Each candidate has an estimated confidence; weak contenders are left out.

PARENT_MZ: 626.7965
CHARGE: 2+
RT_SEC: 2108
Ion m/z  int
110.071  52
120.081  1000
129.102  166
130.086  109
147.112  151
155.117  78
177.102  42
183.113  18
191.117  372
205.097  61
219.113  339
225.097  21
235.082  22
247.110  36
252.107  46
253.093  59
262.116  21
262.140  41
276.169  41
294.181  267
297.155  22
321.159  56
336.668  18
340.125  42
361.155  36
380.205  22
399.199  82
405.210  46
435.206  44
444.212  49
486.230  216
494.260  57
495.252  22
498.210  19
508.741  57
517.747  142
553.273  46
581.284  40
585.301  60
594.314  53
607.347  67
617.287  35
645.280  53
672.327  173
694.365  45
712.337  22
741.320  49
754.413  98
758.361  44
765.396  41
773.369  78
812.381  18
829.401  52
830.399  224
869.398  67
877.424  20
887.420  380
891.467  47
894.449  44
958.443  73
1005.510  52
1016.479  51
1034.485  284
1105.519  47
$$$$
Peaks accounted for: 147.112 (y1); 262.140 (y2); 399.199 (y3); 486.230 (y4); 585.301 (y5); 672.327 (y6); 336.668 (y6++); 773.369 (y7); 830.399 (y8); 887.420 (y9); 444.212 (y9++); 1034.485 (y10); 517.747 (y10++); 1105.519 (y11); 553.273 (y11++); 219.113 (b2); 129.102 (y1-H2O); 130.086 (y1-NH3); 812.381 (y8-H2O); 869.398 (y9-H2O); 435.206 (y9-H2O++); 1016.479 (y10-H2O); 508.741 (y10-H2O++); 191.117 (a2); 177.102 (int. FG-CO); 205.097 (int. FG); 225.097 (int. SH); 253.093 (int. HD); 262.116 (int. FGG); 340.125 (int. SHD); 110.071 (imm. H); 120.081 (imm. F)
Best candidate: FAFGGTSVSHDK, very high
PTMs: none
Monoisotopic mass: 1251.5884 Da
Error: -7.9 ppm
Share of listed intensity explained: 74%
Precursor neutral mass: 1251.578 Da

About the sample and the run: Biological source: Homo sapiens. For these spectra the fragmentation method was HCD.